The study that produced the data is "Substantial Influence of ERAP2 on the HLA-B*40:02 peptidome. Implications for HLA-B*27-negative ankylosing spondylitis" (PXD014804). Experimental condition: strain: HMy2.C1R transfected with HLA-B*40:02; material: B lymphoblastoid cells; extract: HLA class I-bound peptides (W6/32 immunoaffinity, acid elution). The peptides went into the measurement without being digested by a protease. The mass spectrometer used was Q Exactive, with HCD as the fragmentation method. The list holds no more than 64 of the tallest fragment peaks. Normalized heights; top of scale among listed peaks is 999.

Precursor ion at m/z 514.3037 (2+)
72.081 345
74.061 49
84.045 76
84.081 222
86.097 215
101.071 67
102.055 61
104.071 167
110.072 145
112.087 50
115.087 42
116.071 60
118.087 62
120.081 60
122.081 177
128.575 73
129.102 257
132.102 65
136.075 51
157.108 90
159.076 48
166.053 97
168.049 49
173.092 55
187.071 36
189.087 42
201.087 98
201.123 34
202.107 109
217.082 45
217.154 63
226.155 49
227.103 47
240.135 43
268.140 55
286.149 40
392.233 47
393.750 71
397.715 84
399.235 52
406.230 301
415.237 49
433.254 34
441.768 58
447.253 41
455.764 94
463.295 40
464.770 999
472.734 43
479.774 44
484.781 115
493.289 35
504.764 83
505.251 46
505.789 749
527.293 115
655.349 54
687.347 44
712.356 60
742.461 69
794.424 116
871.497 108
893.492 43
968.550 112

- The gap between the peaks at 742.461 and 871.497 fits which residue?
  They sit 129.036 apart, and that matches glutamate (E) (residue mass 129.043).

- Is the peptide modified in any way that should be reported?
  None.

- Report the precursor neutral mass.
  Neutral mass = 2 × (m/z − 1.00728) = 1026.593 Da.

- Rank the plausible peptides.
  REIQQRVV
Posterior probability: 99%
Other possibilities: none in contention

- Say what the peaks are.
  118.087 = y1, 217.154 = y2, 742.461 = y6, 871.497 = y7, 286.149 = b2, 399.235 = b3, 527.293 = b4, 655.349 = b5, 406.230 = b6²⁺, 455.764 = b7²⁺, 268.140 = b2-H2O, 794.424 = b6-NH3, 397.715 = b6-NH3²⁺, 893.492 = b7-NH3, 447.253 = b7-NH3²⁺, 505.789 = parent-NH3²⁺, 72.081 = imm V, 84.045 = imm E-H2O, 86.097 = imm L/I, 101.071 = imm Q, 102.055 = imm E, 112.087 = imm R-NH3

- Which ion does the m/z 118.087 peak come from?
  Peak m/z 118.087 -> y1: the last residue (V), charge 1+.

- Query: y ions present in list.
  y1, y2, y6 and y7.

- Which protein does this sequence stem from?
  Transmembrane protein 161A (TMEM161A, Q9NX61), residues 358 to 365.

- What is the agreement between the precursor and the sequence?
  Calculated m/z: 514.3040; error: -0.6 ppm.